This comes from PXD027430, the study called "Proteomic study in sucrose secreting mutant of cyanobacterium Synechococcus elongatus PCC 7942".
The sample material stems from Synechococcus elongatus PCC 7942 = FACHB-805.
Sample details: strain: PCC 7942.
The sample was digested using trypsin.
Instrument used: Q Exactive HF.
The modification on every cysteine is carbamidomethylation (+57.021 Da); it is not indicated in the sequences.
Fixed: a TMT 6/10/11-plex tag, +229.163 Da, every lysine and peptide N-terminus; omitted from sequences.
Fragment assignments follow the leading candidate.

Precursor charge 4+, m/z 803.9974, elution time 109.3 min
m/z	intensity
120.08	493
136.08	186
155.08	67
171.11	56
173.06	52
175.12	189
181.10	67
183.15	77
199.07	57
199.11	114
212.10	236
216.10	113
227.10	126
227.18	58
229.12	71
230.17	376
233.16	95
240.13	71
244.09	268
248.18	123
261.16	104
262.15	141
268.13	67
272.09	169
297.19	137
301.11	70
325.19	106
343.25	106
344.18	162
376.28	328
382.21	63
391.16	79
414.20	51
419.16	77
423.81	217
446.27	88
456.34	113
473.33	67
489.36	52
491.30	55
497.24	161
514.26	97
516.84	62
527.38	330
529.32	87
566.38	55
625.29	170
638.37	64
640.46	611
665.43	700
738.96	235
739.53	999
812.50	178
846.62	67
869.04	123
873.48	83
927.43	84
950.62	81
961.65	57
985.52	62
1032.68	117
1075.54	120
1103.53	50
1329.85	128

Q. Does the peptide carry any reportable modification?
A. None to report.

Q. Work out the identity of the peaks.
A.
  376.28 y1 +K
  846.62 y3 +LK
  423.81 y3^2
  961.65 y4 +D
  1032.68 y5 +A
  516.84 y5^2
  566.38 y6^2 +V
  1329.85 y8 +PT
  665.43 y8^2
  738.96 y9^2 +F
  812.50 y10^2 +F
  869.04 y11^2 +L
  343.25 b1 +I
  456.34 b2 +L
  527.38 b3 +A
  640.46 b4 +L
  739.53 b5 +V
  950.62 b8 +PGG
  155.08 internal PG
  171.11 internal GI
  173.06 internal GD
  181.10 internal PT-18
  199.11 internal PT
  212.10 internal PGG
  216.10 internal DQ-28
  227.18 internal IL
  229.12 internal DL
  233.16 internal LF-28
  244.09 internal DQ
  261.16 internal LF
  301.11 internal GDQ
  325.19 internal PGGI
  382.21 internal PGGIG
  414.20 internal IGDQ
  497.24 internal PGGIGD
  120.08 immonium F
  230.17 intact tag

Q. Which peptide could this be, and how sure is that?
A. ILALVPGGIGDQILFFPTVADLKK, probability 99%

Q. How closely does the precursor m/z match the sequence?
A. The expected m/z is 803.9962, making the error +1.5 ppm.

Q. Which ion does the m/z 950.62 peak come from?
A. At m/z 950.62: b8, corresponding to the first 8 residues (ILALVPGG), charge 1+.

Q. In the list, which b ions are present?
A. b1, b2, b3, b4, b5 and b8.